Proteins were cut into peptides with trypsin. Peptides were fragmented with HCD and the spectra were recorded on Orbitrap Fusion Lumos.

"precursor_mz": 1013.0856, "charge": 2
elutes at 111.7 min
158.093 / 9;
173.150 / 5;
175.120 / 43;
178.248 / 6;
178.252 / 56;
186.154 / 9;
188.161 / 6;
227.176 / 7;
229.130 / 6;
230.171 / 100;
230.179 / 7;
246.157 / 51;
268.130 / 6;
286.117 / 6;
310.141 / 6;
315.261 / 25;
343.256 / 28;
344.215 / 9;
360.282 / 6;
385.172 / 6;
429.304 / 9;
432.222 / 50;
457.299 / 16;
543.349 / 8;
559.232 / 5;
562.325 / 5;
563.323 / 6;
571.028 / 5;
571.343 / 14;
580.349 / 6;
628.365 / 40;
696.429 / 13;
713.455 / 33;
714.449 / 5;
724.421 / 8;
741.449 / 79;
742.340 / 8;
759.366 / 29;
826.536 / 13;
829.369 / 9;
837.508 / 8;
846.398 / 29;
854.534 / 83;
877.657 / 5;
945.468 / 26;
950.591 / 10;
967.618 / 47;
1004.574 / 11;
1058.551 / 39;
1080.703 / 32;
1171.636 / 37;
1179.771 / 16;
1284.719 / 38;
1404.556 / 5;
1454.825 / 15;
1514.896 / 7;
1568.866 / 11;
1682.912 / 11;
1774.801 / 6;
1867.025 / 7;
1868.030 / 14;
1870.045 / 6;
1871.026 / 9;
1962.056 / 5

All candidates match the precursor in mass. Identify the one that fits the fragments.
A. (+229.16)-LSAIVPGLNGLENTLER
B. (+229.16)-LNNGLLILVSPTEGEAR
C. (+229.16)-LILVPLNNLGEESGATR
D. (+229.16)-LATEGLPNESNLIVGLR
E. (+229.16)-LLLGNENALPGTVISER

(+229.16)-LNNGLLILVSPTEGEAR, listed as B.

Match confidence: 99%
Ions assigned: 175.120 [y1 +R], 246.157 [y2 +A], 432.222 [y4 +GE], 759.366 [y7 +PTE], 846.398 [y8 +S], 945.468 [y9 +V], 1058.551 [y10 +L], 1171.636 [y11 +I], 1284.719 [y12 +L], 1454.825 [y14 +GL], 1568.866 [y15 +N], 1682.912 [y16 +N], 343.256 [b1 +(+229.16)-L], 457.299 [b2 +N], 571.343 [b3 +N], 628.365 [b4 +G], 741.449 [b5 +L], 854.534 [b6 +L], 967.618 [b7 +I], 1080.703 [b8 +L], 1179.771 [b9 +V], 158.093 [y1-NH3], 229.130 [y2-NH3], 742.340 [y7-NH3], 829.369 [y8-NH3], 724.421 [b5-NH3], 837.508 [b6-NH3], 950.591 [b7-NH3], 315.261 [a1], 429.304 [a2], 543.349 [a3], 713.455 [a5], 826.536 [a6], 1004.574 [prec-NH3 2+], 227.176 [internal LL], 286.117 [internal NNG], 385.172 [internal PTEG], 230.171 [intact tag]